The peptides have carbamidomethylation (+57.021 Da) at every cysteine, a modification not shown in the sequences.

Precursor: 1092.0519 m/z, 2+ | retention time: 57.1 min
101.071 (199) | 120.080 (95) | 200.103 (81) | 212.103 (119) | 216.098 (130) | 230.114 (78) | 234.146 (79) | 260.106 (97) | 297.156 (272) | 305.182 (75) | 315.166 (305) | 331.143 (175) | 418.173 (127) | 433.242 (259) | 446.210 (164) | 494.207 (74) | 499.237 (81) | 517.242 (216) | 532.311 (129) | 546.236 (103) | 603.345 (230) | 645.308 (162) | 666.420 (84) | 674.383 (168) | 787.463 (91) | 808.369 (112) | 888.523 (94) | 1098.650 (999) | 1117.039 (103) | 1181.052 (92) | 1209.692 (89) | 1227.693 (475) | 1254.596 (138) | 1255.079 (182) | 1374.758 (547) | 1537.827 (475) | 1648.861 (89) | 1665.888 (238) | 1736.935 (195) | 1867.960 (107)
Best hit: VSQMAQYFEPLTLAAVGAASK with an M+1 precursor
Reliability: 90%
Could also be: none
Bonds covered: 15 of 20 | Protein: Talin-1 (TLN1, Q9Y490) | Protein's organism: Homo sapiens | Observed mass: 2182.089 Da (M+1 peak) | Residues the ladder does not order: V1-Q3, P10-L11, G17-A18, S20-K21
Assignments: imm. Q (101.07), imm. F (120.08), int AQ (200.10), int AAS-H2O (212.10), int SQ (216.10), int AAS (230.11), y2 (234.15), int QM (260.11), b3-H2O (297.16), y3 (305.18), b3 (315.17), int QMA (331.14), int SQMA (418.17), y5 (433.24), b4 (446.21), int MAQY (494.21), b5-H2O (499.24), b5 (517.24), y6 (532.31), y7 (603.35), b6 (645.31), y8 (674.38), y9 (787.46), b7 (808.37), y10 (888.52), y12 (1098.65), y13-H2O (1209.69), y13 (1227.69), y14 (1374.76), y15 (1537.83), y16-NH3 (1648.86), y16 (1665.89), y17 (1736.94), y18 (1867.96)

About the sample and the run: organism=Homo sapiens. Cleaved with trypsin. MS2 fragmentation method: HCD.